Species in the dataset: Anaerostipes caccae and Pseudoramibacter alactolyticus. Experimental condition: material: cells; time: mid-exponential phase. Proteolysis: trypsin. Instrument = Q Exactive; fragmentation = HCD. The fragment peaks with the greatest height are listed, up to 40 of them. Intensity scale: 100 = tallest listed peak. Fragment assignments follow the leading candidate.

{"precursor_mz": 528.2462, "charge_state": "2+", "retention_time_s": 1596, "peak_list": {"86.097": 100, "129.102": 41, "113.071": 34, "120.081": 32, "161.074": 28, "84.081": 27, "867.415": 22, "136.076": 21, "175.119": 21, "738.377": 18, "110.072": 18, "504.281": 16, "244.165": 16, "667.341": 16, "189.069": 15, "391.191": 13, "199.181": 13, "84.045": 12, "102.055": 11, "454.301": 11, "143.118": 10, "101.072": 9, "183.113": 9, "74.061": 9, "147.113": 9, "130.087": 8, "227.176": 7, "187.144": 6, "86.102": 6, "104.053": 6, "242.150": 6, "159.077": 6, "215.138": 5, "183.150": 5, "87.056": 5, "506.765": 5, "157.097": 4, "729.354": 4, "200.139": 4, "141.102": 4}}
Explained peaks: y1 at 175.119; y3 at 391.191; y4 at 504.281; y5 at 667.341; y6 at 738.377; y7 at 867.415; b2 at 189.069; a2 at 161.074; Imm-E-H2O at 84.045; Imm-L/I at 86.097; Imm-E at 102.055; Imm-M at 104.053; Imm-Y at 136.076
Peptide call: GMEAYLSER, 99%
Calculated monoisotopic mass: 1054.4753 Da
Mass error: +2.4 ppm
Share of listed intensity explained: 49%
Protein: 7-cyano-7-deazaguanine synthase (queC, B0ME50)
Position in protein: 210-218
Species: Anaerostipes caccae
Precursor neutral mass: 1054.478 Da
Order taken from the database: G1-M2, S7-E8